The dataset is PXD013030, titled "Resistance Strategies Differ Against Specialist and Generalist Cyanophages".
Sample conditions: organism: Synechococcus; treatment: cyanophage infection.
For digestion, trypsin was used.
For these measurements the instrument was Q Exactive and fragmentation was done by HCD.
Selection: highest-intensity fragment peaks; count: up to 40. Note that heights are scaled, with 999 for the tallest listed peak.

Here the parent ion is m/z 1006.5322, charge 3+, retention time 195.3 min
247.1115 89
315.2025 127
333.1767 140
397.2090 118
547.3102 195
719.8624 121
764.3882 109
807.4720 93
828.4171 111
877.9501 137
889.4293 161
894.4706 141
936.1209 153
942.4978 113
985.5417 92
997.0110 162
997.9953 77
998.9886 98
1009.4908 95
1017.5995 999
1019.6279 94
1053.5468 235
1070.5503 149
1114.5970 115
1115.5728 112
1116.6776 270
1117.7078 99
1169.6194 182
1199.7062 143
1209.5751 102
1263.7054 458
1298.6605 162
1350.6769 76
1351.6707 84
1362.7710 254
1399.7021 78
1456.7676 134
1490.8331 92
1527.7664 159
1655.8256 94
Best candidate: GDTATGGTKPAIVETGAQVM[+15.9949]VPLFITIGEK
Chance of being right: 90%
PTMs: oxidation on M20
Formula: C133H221N33O44S
Error: -1.4 ppm
Cleavages seen: 11 of 29
Measured neutral mass: 3016.575 Da
Fragment ions:
247.1115 89 VM[+15.9949] internal
315.2025 127 n/a
333.1767 140 y3
397.2090 118 n/a
547.3102 195 y5
719.8624 121 b16-H2O(2+)
764.3882 109 b17(2+)
807.4720 93 n/a
828.4171 111 b18(2+)
877.9501 137 b19(2+)
889.4293 161 n/a
894.4706 141 n/a
936.1209 153 n/a
942.4978 113 n/a
985.5417 92 n/a
997.0110 162 n/a
997.9953 77 n/a
998.9886 98 n/a
1009.4908 95 n/a
1017.5995 999 y9
1019.6279 94 n/a
1053.5468 235 n/a
1070.5503 149 b12
1114.5970 115 n/a
1115.5728 112 n/a
1116.6776 270 y10
1117.7078 99 n/a
1169.6194 182 b13
1199.7062 143 y11-CH4SO
1209.5751 102 n/a
1263.7054 458 y11
1298.6605 162 b14
1350.6769 76 n/a
1351.6707 84 n/a
1362.7710 254 y12
1399.7021 78 b15
1456.7676 134 n/a
1490.8331 92 y13
1527.7664 159 b17
1655.8256 94 b18